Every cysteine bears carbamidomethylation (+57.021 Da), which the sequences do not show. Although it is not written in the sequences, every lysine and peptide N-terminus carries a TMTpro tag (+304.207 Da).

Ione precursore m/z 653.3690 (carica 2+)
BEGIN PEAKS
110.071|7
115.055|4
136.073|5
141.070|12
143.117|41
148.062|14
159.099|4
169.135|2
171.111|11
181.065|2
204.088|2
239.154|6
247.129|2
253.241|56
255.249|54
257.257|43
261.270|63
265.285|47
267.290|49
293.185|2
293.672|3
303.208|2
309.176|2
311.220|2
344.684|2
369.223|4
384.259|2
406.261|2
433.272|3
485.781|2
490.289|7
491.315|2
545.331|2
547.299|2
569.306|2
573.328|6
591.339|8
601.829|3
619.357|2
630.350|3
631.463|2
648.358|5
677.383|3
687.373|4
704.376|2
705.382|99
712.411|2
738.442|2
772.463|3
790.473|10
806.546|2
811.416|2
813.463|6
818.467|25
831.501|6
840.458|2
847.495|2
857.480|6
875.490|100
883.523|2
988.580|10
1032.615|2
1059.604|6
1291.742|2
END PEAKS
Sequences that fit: {"GAGTGGLGLAVE": "very high, 99%"}
PTMs: only the fixed ones
Theoretical neutral mass: 1304.7261 Da
Bonds covered: 10 of 11
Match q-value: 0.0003
Precursor neutral mass: 1304.723 Da
Termini: one end was not made by the enzyme
Order not shown by the fragments: G1-A2
Explained peaks: y1 = 148.062 | y2 = 247.129 | b2 = 433.272 | b3 = 490.289 | b4-H2O = 573.328 | b4 = 591.339 | b5-H2O = 630.350 | b5 = 648.358 | b6-H2O = 687.373 | b6 = 705.382 | a7 = 790.473 | b7 = 818.467 | a8 = 847.495 | b8-H2O = 857.480 | b8 = 875.490 | b9 = 988.580 | b10 = 1059.604

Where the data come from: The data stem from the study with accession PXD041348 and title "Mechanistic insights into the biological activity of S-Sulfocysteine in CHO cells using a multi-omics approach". In terms of species, the sample is from Cricetulus griseus. Protein cleavage by trypsin. Acquisition instrument: timsTOF Pro.